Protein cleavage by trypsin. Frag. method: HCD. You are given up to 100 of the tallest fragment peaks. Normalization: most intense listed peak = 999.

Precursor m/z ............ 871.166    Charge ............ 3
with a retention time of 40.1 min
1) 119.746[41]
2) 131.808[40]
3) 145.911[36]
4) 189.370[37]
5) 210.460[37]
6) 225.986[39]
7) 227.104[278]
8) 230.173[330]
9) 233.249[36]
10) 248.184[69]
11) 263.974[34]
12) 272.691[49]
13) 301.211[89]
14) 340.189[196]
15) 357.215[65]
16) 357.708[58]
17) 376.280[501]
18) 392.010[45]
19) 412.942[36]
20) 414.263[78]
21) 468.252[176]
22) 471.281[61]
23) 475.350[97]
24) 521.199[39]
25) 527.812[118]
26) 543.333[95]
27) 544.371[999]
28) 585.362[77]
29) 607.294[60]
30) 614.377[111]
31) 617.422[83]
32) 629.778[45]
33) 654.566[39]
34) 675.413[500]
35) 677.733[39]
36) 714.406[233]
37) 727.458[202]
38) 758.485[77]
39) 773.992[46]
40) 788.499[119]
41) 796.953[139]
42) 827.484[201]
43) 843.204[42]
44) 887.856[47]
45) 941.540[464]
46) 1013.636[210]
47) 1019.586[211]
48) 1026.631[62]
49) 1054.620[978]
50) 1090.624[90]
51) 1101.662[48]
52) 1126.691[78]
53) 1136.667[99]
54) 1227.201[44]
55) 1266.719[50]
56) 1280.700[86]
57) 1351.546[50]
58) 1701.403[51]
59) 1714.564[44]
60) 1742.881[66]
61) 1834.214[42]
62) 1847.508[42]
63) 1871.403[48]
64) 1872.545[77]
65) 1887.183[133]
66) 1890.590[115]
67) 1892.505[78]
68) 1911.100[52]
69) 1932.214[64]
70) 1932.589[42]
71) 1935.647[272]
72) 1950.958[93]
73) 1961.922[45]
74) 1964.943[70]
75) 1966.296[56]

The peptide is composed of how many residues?
21 amino acid residues.

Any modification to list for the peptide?
Yes, this peptide carries a TMT 6/10/11-plex tag on the N-terminus and a TMT 6/10/11-plex tag on K21.

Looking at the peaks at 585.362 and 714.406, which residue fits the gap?
The step is 129.044; glutamate (E) has residue mass 129.043 and matches it.

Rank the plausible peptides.
* [TMT6plex]-AGLNEINLPELQAGSSIMPAK[TMT6plex] [99%]

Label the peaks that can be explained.
227.104 -> int. PE, 230.173 -> intact tag, 272.691 -> y3^2+, 301.211 -> b1, 340.189 -> int. LPE, 376.280 -> y1, 468.252 -> int. PELQ, 544.371 -> y3, 585.362 -> b4, 675.413 -> y4, 714.406 -> b5, 788.499 -> y5, 827.484 -> b6, 941.540 -> b7, 1019.586 -> y8, 1026.631 -> a8, 1054.620 -> b8, 1090.624 -> y9

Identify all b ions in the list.
b1, b4, b5, b6, b7 and b8.

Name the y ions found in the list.
y1, y3, y4, y5, y8 and y9.

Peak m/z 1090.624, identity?
m/z 1090.624 is identified as y9, representing the last 9 residues (AGSSIMPAK), charge 1+.